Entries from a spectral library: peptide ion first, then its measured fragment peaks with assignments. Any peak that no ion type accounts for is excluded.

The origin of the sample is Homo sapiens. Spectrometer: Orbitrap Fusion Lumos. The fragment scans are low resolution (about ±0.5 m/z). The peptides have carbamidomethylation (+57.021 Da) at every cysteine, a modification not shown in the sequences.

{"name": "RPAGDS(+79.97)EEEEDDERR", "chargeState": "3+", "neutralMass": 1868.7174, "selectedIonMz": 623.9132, "moz": [129.1, 254.2, 575.5, 591.5, 618.1, 638.4, 808.5], "I": [8, 4, 17, 100, 10, 3, 5], "label": ["a1", "b2", "y4", "prec-H3PO4+++", "prec-H2O+++", "y10-H3PO4++", "y14-H3PO4++"]}
Estimated probability: 99%